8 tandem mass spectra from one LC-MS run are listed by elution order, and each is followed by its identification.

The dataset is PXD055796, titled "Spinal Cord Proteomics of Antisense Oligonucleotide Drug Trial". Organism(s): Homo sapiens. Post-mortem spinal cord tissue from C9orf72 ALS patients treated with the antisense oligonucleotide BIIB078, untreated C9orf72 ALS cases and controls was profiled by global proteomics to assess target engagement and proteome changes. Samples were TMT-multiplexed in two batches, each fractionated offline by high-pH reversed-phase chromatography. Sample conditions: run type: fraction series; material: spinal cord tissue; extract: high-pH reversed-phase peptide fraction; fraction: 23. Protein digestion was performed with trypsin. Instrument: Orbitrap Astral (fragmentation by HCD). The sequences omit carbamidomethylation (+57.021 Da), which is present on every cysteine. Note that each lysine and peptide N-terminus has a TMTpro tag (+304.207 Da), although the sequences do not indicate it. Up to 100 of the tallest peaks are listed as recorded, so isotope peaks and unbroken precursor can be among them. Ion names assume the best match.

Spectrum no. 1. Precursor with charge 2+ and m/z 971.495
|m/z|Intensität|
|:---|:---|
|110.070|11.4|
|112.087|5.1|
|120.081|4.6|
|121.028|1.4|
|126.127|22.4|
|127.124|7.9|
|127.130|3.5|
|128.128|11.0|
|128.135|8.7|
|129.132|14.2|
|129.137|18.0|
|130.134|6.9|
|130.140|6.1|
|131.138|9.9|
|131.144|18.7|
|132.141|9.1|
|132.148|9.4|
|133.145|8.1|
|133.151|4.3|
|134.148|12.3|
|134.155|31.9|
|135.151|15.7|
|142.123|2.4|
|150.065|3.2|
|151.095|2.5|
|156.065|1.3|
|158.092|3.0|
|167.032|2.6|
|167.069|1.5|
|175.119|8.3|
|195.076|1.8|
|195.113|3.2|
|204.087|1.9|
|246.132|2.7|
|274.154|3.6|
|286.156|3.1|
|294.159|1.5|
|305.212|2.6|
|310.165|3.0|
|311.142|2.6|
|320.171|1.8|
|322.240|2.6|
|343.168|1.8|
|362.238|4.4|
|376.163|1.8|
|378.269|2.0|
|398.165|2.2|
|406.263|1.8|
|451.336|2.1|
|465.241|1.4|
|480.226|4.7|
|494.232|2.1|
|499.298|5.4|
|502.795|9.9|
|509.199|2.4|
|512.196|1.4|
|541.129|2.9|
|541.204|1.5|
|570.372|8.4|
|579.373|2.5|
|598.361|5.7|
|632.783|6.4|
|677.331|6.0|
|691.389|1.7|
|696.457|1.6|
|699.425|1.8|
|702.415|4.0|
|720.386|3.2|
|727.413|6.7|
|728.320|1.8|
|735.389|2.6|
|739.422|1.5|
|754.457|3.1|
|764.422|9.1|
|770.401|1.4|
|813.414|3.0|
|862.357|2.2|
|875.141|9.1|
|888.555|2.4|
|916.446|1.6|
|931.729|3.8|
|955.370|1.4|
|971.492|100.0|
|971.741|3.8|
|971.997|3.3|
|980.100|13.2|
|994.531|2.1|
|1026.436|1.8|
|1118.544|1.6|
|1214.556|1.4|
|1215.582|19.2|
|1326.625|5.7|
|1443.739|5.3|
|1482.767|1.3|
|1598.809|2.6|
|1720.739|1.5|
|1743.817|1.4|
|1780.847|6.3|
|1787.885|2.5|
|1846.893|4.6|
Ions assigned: 175.119 = y1, 702.415 = y6, 1118.544 = y10, 1215.582 = y11, 362.238 = b1, 499.298 = b2, 598.361 = b3, 727.413 = b4, 677.331 = b10^2, 158.092 = y1-17, 1326.625 = y12-18, 570.372 = a3, 971.492 = prec^2, 110.070 = imm H, 112.087 = imm R-17, 305.212 = cleaved tag, 126.127 = reporter ion, 127.124 = reporter ion, 127.130 = reporter ion, 128.128 = reporter ion, 128.135 = reporter ion, 129.132 = reporter ion, 129.137 = reporter ion, 130.134 = reporter ion, 130.140 = reporter ion, 131.138 = reporter ion, 131.144 = reporter ion, 132.141 = reporter ion, 132.148 = reporter ion, 133.145 = reporter ion, 133.151 = reporter ion, 134.148 = reporter ion, 134.155 = reporter ion, 135.151 = reporter ion, 971.997 = prec^2 isotope
Proposed sequence: GHVEPGEDDLETALR (prob. 99%)
Explained intensity: 68%
Observed mass: 1940.975 Da

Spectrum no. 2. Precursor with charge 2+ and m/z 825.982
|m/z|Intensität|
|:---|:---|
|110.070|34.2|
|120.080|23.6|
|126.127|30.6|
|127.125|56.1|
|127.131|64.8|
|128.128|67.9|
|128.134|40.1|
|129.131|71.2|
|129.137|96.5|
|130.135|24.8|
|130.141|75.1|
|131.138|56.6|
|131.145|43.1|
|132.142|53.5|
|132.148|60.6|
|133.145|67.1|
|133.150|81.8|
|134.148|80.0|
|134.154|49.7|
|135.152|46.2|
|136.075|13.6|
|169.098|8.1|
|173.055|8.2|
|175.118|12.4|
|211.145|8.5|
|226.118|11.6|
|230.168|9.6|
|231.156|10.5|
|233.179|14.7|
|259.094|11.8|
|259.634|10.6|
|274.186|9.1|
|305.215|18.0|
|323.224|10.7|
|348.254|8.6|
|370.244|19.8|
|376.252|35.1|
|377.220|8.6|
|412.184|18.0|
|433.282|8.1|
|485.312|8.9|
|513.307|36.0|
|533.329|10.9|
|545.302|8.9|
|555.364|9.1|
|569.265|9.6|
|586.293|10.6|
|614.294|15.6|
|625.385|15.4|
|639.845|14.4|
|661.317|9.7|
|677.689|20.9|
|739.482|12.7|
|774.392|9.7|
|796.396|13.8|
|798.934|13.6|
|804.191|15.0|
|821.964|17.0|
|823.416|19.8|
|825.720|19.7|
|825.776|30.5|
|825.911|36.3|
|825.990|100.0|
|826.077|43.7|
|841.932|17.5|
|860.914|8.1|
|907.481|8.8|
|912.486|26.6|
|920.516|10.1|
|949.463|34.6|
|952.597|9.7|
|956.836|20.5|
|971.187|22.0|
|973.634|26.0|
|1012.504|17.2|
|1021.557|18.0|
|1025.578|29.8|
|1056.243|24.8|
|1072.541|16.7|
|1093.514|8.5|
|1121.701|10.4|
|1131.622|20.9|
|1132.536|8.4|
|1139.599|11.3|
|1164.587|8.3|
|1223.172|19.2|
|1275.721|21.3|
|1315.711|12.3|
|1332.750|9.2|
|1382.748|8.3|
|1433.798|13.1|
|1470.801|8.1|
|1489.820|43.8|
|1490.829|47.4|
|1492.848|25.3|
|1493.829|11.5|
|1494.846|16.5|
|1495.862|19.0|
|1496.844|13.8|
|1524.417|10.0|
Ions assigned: 175.118 = y1, 586.293 = y6, 912.486 = y10, 1025.578 = y11, 1275.721 = y13, 376.252 = b1, 513.307 = b2, 739.482 = b4, 952.597 = b7, 569.265 = y6-17, 348.254 = a1, 485.312 = a2, 825.990 = prec^2, 110.070 = imm H, 305.215 = cleaved tag, 126.127 = reporter ion, 127.125 = reporter ion, 127.131 = reporter ion, 128.128 = reporter ion, 128.134 = reporter ion, 129.131 = reporter ion, 129.137 = reporter ion, 130.135 = reporter ion, 130.141 = reporter ion, 131.138 = reporter ion, 131.145 = reporter ion, 132.142 = reporter ion, 132.148 = reporter ion, 133.145 = reporter ion, 133.150 = reporter ion, 134.148 = reporter ion, 134.154 = reporter ion, 135.152 = reporter ion
Proposed sequence: AHLLAAALGPAGER (prob. 99%)
Explained intensity: 57%
Observed mass: 1649.949 Da

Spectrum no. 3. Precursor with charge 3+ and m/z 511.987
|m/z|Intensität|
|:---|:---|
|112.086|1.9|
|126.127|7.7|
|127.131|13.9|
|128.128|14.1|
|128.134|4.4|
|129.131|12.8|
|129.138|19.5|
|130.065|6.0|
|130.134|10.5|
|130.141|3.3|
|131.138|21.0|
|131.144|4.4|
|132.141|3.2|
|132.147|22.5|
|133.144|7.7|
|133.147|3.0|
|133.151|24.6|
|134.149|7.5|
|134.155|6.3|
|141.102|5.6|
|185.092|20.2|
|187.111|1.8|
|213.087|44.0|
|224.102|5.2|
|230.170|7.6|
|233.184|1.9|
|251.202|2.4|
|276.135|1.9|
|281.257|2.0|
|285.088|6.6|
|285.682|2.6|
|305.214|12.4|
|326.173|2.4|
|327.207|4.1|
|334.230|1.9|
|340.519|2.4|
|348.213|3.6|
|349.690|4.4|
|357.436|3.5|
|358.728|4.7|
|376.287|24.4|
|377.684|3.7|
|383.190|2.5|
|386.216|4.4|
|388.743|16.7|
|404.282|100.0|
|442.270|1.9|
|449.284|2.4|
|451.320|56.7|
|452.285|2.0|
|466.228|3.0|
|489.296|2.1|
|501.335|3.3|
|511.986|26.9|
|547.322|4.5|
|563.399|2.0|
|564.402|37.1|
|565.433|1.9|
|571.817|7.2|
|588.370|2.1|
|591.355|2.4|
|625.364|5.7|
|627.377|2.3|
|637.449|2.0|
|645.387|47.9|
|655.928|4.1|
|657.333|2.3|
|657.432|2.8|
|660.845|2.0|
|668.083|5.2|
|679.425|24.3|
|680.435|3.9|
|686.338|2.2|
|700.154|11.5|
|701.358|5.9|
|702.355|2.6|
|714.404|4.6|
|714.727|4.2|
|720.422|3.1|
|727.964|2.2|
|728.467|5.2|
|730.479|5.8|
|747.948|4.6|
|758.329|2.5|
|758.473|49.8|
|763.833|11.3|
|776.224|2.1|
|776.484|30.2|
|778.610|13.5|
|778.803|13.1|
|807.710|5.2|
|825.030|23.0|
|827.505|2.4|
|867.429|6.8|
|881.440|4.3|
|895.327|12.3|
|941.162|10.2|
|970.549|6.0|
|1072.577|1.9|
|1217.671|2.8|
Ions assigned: 451.320 = y1, 564.402 = y2, 679.425 = y3, 776.484 = y4, 388.743 = y4^2, 404.282 = b1, 501.335 = b2, 588.370 = b3, 645.387 = b4, 758.473 = b5, 970.549 = b7, 627.377 = b4-18, 376.287 = a1, 730.479 = a5, 511.986 = prec^3, 185.092 = int. PS, 213.087 = int. PD, 326.173 = int. LPD, 383.190 = int. GLPD, 305.214 = cleaved tag, 126.127 = reporter ion, 127.131 = reporter ion, 128.128 = reporter ion, 128.134 = reporter ion, 129.131 = reporter ion, 129.138 = reporter ion, 130.134 = reporter ion, 130.141 = reporter ion, 131.138 = reporter ion, 131.144 = reporter ion, 132.141 = reporter ion, 132.147 = reporter ion, 133.144 = reporter ion, 133.147 = reporter ion, 133.151 = reporter ion, 134.149 = reporter ion, 134.155 = reporter ion
Proposed sequence: VPSGLPDLK (prob. 99%)
Explained intensity: 71%
Observed mass: 1532.939 Da

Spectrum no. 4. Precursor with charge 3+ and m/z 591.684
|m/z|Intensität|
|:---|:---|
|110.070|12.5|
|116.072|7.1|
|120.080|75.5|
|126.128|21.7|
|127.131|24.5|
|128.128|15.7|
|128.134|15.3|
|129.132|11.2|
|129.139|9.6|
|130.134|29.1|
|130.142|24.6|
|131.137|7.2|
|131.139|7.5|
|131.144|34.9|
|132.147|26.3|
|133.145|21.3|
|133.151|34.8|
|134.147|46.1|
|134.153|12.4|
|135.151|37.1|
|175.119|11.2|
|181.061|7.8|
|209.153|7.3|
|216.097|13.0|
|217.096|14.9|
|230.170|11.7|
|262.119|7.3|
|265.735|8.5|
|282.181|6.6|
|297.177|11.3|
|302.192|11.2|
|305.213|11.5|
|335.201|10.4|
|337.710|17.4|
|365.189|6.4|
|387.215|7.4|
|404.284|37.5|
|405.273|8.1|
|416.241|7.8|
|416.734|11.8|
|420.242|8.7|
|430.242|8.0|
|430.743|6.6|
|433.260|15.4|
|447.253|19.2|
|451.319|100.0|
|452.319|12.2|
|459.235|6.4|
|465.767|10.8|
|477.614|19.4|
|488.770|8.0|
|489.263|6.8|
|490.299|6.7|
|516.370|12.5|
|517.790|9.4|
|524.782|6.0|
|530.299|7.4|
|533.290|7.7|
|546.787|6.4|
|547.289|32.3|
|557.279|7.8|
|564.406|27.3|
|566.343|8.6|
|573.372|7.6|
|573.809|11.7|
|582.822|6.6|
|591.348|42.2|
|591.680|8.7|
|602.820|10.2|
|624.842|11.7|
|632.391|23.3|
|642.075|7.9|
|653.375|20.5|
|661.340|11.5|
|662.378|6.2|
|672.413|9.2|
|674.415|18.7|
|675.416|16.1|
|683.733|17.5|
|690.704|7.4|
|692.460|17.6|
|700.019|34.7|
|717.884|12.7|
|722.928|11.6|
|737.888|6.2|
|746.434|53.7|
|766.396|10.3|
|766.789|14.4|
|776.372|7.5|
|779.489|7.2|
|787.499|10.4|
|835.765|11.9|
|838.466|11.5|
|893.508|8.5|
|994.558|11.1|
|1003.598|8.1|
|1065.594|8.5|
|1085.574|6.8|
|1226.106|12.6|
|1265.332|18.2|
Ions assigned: 451.319 = y1, 564.406 = y2, 692.460 = y3, 779.489 = y4, 404.284 = b1, 632.391 = b3, 746.434 = b4, 893.508 = b5, 994.558 = b6, 591.680 = prec^3, 120.080 = imm F, 305.213 = cleaved tag, 126.128 = reporter ion, 127.131 = reporter ion, 128.128 = reporter ion, 128.134 = reporter ion, 129.132 = reporter ion, 129.139 = reporter ion, 130.134 = reporter ion, 130.142 = reporter ion, 131.137 = reporter ion, 131.139 = reporter ion, 131.144 = reporter ion, 132.147 = reporter ion, 133.145 = reporter ion, 133.151 = reporter ion, 134.147 = reporter ion, 134.153 = reporter ion, 135.151 = reporter ion, 452.319 = y1 isotope
Proposed sequence: VIDNFTSQLK (prob. 99%)
Explained intensity: 49%
Observed mass: 1772.030 Da

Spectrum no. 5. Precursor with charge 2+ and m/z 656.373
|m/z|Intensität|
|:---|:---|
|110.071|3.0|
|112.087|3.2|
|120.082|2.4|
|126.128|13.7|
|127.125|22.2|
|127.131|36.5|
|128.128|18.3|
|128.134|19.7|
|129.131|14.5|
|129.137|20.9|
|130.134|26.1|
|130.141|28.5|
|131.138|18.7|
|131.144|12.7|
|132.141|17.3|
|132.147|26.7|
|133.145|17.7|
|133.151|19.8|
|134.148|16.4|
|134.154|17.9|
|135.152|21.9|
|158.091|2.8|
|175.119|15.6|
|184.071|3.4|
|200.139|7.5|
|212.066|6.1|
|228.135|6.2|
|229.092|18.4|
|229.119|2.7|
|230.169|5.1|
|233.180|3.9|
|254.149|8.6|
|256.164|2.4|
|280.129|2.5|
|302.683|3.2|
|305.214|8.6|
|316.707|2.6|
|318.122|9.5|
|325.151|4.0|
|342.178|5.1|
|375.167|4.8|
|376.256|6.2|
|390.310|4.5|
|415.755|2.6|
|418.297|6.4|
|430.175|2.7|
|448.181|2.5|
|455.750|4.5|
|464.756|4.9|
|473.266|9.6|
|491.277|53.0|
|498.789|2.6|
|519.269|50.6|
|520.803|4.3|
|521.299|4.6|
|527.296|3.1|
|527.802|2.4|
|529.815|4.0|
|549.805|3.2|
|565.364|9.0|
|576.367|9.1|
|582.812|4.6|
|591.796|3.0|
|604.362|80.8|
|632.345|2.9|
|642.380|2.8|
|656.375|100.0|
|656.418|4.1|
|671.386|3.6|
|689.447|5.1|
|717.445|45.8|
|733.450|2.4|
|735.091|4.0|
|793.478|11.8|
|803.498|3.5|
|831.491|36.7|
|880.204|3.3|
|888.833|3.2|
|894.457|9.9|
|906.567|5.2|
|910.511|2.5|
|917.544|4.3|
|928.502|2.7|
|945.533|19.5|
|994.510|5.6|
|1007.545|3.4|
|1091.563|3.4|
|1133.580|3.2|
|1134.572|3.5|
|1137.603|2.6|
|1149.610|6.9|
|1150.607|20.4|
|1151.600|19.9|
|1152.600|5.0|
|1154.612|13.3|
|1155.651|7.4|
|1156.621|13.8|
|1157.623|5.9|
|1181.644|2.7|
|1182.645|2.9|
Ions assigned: 175.119 = y1, 519.269 = y4, 894.457 = y7, 418.297 = b1, 565.364 = b2, 793.478 = b4, 906.567 = b5, 158.091 = y1-17, 318.122 = y2-17, 390.310 = a1, 656.375 = prec^2, 112.087 = imm R-17, 120.082 = imm F, 305.214 = cleaved tag, 126.128 = reporter ion, 127.125 = reporter ion, 127.131 = reporter ion, 128.128 = reporter ion, 128.134 = reporter ion, 129.131 = reporter ion, 129.137 = reporter ion, 130.134 = reporter ion, 130.141 = reporter ion, 131.138 = reporter ion, 131.144 = reporter ion, 132.141 = reporter ion, 132.147 = reporter ion, 133.145 = reporter ion, 133.151 = reporter ion, 134.148 = reporter ion, 134.154 = reporter ion, 135.152 = reporter ion
Proposed sequence: LFLDLACR (prob. 90%)
Explained intensity: 52%
Observed mass: 1310.731 Da

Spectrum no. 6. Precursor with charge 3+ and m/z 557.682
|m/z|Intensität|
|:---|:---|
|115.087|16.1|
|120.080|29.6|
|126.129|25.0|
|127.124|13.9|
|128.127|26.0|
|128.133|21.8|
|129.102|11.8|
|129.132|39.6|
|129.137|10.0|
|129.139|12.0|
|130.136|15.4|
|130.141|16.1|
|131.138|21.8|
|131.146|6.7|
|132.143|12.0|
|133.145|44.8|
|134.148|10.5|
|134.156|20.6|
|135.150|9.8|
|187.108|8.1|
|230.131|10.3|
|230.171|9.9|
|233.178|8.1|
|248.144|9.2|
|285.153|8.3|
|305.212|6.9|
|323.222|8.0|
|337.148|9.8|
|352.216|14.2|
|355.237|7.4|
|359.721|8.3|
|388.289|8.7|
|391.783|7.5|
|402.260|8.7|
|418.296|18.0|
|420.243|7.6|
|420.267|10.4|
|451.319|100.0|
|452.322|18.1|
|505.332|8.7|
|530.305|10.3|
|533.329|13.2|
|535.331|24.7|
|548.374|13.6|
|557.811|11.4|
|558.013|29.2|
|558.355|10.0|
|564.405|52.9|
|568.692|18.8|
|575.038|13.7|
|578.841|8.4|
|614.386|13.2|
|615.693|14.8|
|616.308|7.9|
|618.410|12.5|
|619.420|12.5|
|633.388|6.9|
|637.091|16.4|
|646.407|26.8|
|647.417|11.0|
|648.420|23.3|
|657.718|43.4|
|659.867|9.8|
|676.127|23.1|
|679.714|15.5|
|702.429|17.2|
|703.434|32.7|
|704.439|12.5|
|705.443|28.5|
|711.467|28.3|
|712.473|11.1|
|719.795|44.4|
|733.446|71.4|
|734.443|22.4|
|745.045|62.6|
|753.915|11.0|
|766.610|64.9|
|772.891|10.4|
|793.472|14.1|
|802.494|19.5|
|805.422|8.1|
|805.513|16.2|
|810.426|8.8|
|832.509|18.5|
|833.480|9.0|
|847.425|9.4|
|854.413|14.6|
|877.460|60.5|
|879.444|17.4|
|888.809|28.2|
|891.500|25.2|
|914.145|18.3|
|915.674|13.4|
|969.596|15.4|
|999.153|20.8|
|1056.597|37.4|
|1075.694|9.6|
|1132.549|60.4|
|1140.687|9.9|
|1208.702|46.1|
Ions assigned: 451.319 = y1, 564.405 = y2, 711.467 = y3, 420.267 = y4^2, 418.296 = b1, 618.410 = b3, 733.446 = b4, 832.509 = b5, 705.443 = a4, 120.080 = imm F, 305.212 = cleaved tag, 126.129 = reporter ion, 127.124 = reporter ion, 128.127 = reporter ion, 128.133 = reporter ion, 129.132 = reporter ion, 129.137 = reporter ion, 129.139 = reporter ion, 130.136 = reporter ion, 130.141 = reporter ion, 131.138 = reporter ion, 131.146 = reporter ion, 132.143 = reporter ion, 133.145 = reporter ion, 134.148 = reporter ion, 134.156 = reporter ion, 135.150 = reporter ion, 452.322 = y1 isotope, 712.473 = y3 isotope, 734.443 = b4 isotope
Proposed sequence: LTVDVQFLK (prob. 99%)
Explained intensity: 37%
Observed mass: 1670.024 Da

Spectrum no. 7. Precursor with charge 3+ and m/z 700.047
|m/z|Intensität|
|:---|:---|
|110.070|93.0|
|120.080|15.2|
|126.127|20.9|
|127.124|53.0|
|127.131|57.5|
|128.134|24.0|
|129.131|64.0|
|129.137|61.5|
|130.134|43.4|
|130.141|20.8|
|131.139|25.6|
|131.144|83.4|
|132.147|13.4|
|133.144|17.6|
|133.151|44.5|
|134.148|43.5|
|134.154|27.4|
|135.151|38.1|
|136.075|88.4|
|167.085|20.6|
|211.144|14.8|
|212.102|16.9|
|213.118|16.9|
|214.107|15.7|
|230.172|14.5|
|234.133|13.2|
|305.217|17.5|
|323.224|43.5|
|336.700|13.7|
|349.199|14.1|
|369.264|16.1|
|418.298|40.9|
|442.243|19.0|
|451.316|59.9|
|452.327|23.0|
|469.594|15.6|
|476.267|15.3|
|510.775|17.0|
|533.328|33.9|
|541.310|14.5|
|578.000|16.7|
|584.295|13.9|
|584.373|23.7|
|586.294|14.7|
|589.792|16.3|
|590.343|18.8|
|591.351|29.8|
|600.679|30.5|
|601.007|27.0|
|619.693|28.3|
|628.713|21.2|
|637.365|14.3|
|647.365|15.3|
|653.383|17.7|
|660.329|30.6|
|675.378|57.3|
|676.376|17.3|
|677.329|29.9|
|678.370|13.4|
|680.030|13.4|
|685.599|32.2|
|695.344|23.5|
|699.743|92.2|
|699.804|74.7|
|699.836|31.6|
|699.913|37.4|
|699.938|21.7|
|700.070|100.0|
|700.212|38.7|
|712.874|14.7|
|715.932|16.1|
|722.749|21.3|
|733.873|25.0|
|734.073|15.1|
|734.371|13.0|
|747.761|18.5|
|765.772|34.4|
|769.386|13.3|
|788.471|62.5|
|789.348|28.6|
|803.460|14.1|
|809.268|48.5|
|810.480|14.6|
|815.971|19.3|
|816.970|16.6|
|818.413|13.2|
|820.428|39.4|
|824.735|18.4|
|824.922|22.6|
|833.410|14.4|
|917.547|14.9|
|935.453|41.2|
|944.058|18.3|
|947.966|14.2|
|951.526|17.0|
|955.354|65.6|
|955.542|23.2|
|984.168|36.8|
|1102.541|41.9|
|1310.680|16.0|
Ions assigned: 820.428 = y8, 935.453 = y9, 1310.680 = y12, 418.298 = b1, 675.378 = b3, 788.471 = b4, 951.526 = b5, 136.075 = imm Y, 126.127 = reporter ion, 127.124 = reporter ion, 127.131 = reporter ion, 128.134 = reporter ion, 129.131 = reporter ion, 129.137 = reporter ion, 130.134 = reporter ion, 130.141 = reporter ion, 131.139 = reporter ion, 131.144 = reporter ion, 132.147 = reporter ion, 133.144 = reporter ion, 133.151 = reporter ion, 134.148 = reporter ion, 134.154 = reporter ion, 135.151 = reporter ion, 676.376 = b3 isotope
Proposed sequence: LPCIYLVDSGGAYLPR (prob. 90%)
Explained intensity: 34%
Observed mass: 2097.119 Da

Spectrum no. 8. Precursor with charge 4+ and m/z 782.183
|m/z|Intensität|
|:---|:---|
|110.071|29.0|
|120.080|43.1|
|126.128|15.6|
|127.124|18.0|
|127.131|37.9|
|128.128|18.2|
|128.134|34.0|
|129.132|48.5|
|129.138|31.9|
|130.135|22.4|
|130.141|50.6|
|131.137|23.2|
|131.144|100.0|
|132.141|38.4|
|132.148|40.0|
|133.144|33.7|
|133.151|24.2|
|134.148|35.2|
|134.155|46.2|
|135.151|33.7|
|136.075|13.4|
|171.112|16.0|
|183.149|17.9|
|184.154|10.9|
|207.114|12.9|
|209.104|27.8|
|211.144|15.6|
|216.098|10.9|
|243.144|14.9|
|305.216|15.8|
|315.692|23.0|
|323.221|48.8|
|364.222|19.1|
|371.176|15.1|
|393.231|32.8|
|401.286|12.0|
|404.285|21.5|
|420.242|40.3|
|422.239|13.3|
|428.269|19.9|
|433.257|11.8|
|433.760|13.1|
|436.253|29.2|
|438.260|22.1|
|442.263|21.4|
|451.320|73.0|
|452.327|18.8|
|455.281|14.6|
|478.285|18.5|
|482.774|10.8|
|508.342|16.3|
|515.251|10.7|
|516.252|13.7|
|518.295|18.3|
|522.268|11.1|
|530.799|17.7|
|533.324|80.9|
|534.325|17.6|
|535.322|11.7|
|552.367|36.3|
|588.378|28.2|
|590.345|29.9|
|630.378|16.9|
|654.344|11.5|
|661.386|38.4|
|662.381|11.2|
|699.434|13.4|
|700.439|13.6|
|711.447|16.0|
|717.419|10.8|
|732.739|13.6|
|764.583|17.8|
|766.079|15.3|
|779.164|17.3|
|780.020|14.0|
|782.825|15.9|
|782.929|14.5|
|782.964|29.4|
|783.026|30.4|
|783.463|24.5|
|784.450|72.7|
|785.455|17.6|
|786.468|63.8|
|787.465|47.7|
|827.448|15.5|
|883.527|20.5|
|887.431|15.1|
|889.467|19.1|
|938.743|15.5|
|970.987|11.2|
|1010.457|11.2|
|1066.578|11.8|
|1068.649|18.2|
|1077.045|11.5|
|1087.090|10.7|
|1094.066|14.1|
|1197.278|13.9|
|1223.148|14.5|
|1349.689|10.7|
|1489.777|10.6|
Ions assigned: 451.320 = y1, 552.367 = y2, 699.434 = y3, 786.468 = y4, 420.242 = b1, 533.324 = b2, 630.378 = b3, 784.450 = b5, 883.527 = b6, 422.239 = int. PPGVA, 535.322 = int. PPGVAL, 654.344 = int. PLESNL, 120.080 = imm F, 305.216 = cleaved tag, 126.128 = reporter ion, 127.124 = reporter ion, 127.131 = reporter ion, 128.128 = reporter ion, 128.134 = reporter ion, 129.132 = reporter ion, 129.138 = reporter ion, 130.135 = reporter ion, 130.141 = reporter ion, 131.137 = reporter ion, 131.144 = reporter ion, 132.141 = reporter ion, 132.148 = reporter ion, 133.144 = reporter ion, 133.151 = reporter ion, 134.148 = reporter ion, 134.155 = reporter ion, 135.151 = reporter ion, 452.327 = y1 isotope, 534.325 = b2 isotope, 785.455 = b5 isotope, 787.465 = y4 isotope
Proposed sequence: DLPPGVALPLESNLAFMNGVSFTK (prob. 90%)
Explained intensity: 53%
Observed mass: 3124.703 Da